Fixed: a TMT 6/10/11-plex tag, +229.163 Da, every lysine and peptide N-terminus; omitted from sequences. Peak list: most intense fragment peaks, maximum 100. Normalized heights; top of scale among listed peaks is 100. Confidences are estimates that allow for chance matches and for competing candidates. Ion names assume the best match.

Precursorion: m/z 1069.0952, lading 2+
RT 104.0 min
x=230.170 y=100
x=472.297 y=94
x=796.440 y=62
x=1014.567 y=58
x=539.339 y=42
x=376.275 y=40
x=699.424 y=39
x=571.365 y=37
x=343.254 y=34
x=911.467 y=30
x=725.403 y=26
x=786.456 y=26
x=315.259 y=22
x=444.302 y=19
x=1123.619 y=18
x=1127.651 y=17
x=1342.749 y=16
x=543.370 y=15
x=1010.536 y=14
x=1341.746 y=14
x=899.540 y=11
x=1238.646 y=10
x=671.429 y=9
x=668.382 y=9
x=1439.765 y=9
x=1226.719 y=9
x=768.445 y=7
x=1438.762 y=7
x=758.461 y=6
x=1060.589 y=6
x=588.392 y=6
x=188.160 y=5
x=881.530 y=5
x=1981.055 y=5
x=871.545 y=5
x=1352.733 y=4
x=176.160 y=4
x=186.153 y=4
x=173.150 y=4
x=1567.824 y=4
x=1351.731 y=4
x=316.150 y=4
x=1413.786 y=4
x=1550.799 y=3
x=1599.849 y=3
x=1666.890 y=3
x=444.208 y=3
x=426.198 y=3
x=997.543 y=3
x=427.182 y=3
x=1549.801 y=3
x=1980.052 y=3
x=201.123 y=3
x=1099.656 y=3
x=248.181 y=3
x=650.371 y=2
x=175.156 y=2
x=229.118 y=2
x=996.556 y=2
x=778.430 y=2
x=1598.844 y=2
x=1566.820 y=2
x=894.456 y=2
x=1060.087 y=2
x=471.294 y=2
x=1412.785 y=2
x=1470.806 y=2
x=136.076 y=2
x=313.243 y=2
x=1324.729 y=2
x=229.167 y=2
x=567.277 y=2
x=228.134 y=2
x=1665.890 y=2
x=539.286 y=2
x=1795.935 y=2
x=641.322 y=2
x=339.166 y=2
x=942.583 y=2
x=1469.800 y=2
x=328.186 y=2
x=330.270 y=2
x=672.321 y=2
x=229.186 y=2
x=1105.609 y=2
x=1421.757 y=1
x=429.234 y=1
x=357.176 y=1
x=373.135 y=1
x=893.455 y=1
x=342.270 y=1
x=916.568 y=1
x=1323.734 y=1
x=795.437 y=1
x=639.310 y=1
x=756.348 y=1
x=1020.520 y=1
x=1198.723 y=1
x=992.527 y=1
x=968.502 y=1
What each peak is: immonium Y at 136.076, int. SL at 201.123, int. VQ at 228.134, int. EV at 229.118, cleaved tag at 230.170, a1 at 315.259, int. SLD at 316.150, int. DLV at 328.186, int. EVQ-H2O at 339.166, b1 at 343.254, int. EVQ at 357.176, int. DAGE at 373.135, y1 at 376.275, int. SLDL at 429.234, int. EVQS at 444.208, a2 at 444.302, b2 at 472.297, y2 at 539.339, a3 at 543.370, b3 at 571.365, y3-H2O at 650.371, y3 at 668.382, a4 at 671.429, b4 at 699.424, y4 at 725.403, a5 at 758.461, b5-H2O at 768.445, y5-H2O at 778.430, b5 at 786.456, y5 at 796.440, a6 at 871.545, b6-H2O at 881.530, y6-H2O at 893.455, b6 at 899.540, y6 at 911.467, y7-H2O at 992.527, b7-H2O at 996.556, b7-NH3 at 997.543, y7 at 1010.536, b7 at 1014.567, precursor-H2O++ at 1060.087, precursor-NH3++ at 1060.589, a8 at 1099.656, y8-H2O at 1105.609, y8 at 1123.619, b8 at 1127.651, a9 at 1198.723, b9 at 1226.719, y9 at 1238.646, b10-H2O at 1323.734, b10-NH3 at 1324.729, b10 at 1341.746, b10 13C at 1342.749, y10 at 1351.731, y10 13C at 1352.733, b11 at 1412.785, y11 at 1438.762, y11 13C at 1439.765, b12 at 1469.800, b12 13C at 1470.806, y12-NH3 at 1549.801, y12-NH3 13C at 1550.799, y12 at 1566.820, y12 13C at 1567.824, b13 at 1598.844, b13 13C at 1599.849, y13 at 1665.890, y13 13C at 1666.890
Suggested sequence: LEVQSLDLVDAGEYK [0.99]
Molecular formula: C90[13C]8H159N19[15N]2O31
Theoretical neutral mass: 2136.1720 Da
Precursor mass error: +1.8 ppm
Share of listed intensity explained: 92%
Backbone bonds with an ion: 14 of 14
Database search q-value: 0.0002
Organism: Drosophila melanogaster
Order not shown by the fragments: none

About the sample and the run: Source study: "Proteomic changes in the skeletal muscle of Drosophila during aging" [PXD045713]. Taxonomy: Drosophila melanogaster. Protein digestion was performed with trypsin. The spectra come from Orbitrap Fusion, and fragmentation was by HCD.